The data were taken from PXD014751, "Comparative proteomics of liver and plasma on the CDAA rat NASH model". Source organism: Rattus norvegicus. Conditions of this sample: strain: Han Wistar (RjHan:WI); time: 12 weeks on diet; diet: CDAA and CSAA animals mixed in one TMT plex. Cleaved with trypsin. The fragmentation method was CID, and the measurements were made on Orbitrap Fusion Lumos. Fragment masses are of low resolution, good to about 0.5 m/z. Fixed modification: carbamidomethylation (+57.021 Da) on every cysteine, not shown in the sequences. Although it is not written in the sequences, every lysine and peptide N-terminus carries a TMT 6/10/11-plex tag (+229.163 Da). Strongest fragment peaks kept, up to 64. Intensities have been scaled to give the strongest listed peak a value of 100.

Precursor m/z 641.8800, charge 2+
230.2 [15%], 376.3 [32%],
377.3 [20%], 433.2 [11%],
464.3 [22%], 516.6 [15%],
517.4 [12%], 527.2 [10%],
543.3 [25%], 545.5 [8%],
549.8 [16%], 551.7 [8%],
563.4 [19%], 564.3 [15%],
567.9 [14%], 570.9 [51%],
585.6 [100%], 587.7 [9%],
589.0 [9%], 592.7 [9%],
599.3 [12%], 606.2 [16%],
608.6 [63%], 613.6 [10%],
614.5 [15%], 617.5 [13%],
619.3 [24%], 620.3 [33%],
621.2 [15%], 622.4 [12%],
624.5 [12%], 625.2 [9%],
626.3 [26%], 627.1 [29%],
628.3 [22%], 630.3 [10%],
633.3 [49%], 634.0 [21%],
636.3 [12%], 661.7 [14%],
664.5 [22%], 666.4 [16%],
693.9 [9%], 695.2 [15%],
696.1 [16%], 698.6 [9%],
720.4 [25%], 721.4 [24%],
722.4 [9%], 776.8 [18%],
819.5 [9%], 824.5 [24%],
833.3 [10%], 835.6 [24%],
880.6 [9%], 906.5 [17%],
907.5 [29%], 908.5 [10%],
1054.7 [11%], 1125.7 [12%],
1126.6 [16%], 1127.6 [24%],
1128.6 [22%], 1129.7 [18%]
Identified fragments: y1 376.3; y3 619.3; y4 720.4; y5 819.5; y6 906.5; b1 377.3; b2 464.3; b3 563.4; b4 664.5; b6 907.5; prec-H2O²⁺ 633.3; b6+i 908.5
Peptide matches: {"FSVTGWK": "99%"}
Mods: only the fixed ones; Theoretical neutral mass: 1281.7487 Da; Precursor mass error: -2.5 ppm; Bonds covered: 5 of 6; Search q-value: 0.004; Specificity: one end was not made by the enzyme; Order not fixed by the main ion series: G5-W6